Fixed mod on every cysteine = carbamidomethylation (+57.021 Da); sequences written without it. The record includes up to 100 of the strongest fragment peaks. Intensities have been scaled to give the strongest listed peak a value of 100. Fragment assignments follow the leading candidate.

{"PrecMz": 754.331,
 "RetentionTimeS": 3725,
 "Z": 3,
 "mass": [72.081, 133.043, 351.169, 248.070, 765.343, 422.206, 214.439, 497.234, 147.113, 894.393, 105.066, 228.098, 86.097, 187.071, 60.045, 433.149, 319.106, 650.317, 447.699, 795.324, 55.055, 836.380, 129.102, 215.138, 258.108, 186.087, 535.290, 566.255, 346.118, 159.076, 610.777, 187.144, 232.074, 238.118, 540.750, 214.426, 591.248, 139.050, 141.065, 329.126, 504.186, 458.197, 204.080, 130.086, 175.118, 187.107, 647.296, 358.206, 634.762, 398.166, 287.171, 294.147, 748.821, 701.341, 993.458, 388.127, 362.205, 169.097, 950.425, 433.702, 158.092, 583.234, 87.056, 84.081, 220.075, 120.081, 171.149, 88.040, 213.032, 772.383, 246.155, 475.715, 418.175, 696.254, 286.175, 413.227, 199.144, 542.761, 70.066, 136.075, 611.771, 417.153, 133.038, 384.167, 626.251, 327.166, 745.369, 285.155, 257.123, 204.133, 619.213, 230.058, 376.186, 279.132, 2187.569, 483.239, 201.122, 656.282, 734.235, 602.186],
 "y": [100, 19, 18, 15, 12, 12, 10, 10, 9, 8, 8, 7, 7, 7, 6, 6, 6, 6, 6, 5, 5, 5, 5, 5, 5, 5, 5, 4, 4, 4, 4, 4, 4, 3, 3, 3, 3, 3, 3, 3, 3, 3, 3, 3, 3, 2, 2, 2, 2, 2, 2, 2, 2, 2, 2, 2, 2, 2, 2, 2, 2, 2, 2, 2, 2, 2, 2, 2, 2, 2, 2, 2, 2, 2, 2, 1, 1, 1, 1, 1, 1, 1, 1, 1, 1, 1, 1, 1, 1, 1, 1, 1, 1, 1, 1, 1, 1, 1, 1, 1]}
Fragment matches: 147.113 (y1) | 294.147 (y2) | 351.169 (y3) | 422.206 (y4) | 535.290 (y5) | 650.317 (y6) | 765.343 (y7) | 836.380 (y8) | 950.425 (y9) | 475.715 (y9^2) | 591.248 (y11^2) | 634.762 (y12^2) | 187.071 (b2) | 258.108 (b3) | 696.254 (b7) | 795.324 (b8) | 398.166 (b8^2) | 894.393 (b9) | 447.699 (b9^2) | 993.458 (b10) | 497.234 (b10^2) | 540.750 (b11^2) | 656.282 (b13^2) | 748.821 (b15^2) | 129.102 (y1-H2O) | 130.086 (y1-NH3) | 287.171 (y3-CH4SO) | 358.206 (y4-CH4SO) | 701.341 (y7-CH4SO) | 772.383 (y8-CH4SO) | 626.251 (y12-NH3^2) | 88.040 (a1) | 159.076 (a2) | 158.092 (internal AN-CO) | 169.097 (internal VS-H2O) | 171.149 (internal VV-CO) | 186.087 (internal AN) | 187.107 (internal VS) | 199.144 (internal VV) | 204.080 (internal CA-CO) | 220.075 (internal SC-CO) | 230.058 (internal SC-H2O) | 232.074 (internal CA) | 248.070 (internal SC) | 257.123 (internal ANA) | 286.175 (internal VVS) | 319.106 (internal SCA) | 346.118 (internal CAN) | 417.153 (internal CANA) | 418.175 (internal VSCA) | 433.149 (internal SCAN) | 60.045 (imm S) | 72.081 (imm V) | 84.081 (imm K-NH3) | 86.097 (imm L/I) | 87.056 (imm N) | 133.043 (imm C(cam))
Sequences that fit:
* DAAADHDVVVSCANADDLAGM(+15.99)K	99%
Mods: oxidation on M21
Residues the ladder does not order: D1-A2, A4-D7, C12-A13

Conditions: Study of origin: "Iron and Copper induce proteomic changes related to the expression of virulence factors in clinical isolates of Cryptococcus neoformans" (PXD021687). The sample was taken from Cryptococcus neoformans VNI. Sample conditions: strain: clinical isolate 2807 (VNI); material: cytoplasmic protein extract of yeast cells; medium: minimal medium. The digest was prepared with trypsin. Acquired on Q Exactive HF.